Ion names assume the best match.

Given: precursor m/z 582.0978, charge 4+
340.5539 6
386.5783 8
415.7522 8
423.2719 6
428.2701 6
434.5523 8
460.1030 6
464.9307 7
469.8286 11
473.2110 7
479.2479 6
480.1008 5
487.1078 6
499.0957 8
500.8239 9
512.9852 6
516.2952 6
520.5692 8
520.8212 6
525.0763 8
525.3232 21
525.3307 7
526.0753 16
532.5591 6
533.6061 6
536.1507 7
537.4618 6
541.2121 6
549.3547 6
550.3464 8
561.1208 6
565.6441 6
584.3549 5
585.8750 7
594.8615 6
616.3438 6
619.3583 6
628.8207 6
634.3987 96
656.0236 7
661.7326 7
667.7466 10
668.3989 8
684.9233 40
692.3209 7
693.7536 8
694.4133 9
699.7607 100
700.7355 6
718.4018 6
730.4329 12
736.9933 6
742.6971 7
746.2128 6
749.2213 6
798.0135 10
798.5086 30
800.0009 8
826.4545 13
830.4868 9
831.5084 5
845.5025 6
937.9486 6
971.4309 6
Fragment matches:
- 500.82: y8++
- 550.35: y9++
- 585.88: y10++
- 634.40: y11++
- 423.27: y11+++
- 684.92: y12++
- 798.01: y14++
- 699.76: y18+++
- 525.08: y18++++
- 826.45: b7-H2O
- 525.33: y18++++ isotope
Rank 1: EVPNYKLITPAVVSERLKIR
Estimated confidence: 0.90
Theoretical neutral mass: 2324.3580 Da
Precursor mass error: +1.8 ppm
Share of listed intensity explained: 43%
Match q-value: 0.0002
Source protein: Small ribosomal subunit protein eS25 (Rps25, P62852)
Position in protein: 61-80
Order not fixed by the main ion series: E1-V2, P3-K6, V13-R20

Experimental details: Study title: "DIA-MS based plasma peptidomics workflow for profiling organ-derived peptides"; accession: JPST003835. The biological source of the sample is Mus musculus. Recorded for this sample: material: liver; extract: endogenous peptide extract. No protease digestion was performed before the peptides were measured. Spectrometer: timsTOF HT.